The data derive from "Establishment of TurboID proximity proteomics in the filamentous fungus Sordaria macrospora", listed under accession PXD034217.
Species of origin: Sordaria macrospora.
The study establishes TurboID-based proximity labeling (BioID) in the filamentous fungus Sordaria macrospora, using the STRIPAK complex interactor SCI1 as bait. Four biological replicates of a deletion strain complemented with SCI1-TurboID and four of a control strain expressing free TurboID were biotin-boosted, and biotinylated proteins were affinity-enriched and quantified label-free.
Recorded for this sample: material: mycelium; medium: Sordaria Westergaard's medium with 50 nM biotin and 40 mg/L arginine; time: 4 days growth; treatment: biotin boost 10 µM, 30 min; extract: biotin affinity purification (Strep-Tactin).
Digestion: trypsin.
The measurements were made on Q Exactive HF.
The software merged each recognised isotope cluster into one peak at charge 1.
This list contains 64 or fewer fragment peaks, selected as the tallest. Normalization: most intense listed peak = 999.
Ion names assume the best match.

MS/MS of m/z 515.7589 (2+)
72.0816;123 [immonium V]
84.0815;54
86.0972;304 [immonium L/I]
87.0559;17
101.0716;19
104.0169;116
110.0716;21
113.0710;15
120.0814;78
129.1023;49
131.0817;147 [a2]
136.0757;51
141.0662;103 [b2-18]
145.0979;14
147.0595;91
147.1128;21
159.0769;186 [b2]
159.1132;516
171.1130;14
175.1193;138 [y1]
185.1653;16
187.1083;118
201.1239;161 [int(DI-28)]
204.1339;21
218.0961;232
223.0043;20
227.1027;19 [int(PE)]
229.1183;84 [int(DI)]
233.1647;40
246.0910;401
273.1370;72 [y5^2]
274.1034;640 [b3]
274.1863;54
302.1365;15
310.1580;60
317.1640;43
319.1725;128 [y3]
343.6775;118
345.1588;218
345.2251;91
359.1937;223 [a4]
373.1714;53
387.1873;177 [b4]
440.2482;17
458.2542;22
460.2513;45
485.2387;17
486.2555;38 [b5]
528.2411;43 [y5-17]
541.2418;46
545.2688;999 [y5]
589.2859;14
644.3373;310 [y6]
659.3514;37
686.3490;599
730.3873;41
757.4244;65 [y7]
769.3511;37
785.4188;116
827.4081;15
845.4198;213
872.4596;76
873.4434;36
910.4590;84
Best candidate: SADIVPESGR (0.90)
Modifications: none
Molecular formula: C42H71N13O17
Precursor mass error: -5.7 ppm
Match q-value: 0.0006
Organism: Sordaria macrospora
Measured neutral mass: 1029.503 Da
Order not fixed by the main ion series: S1-A2, P6-E7, S8-G9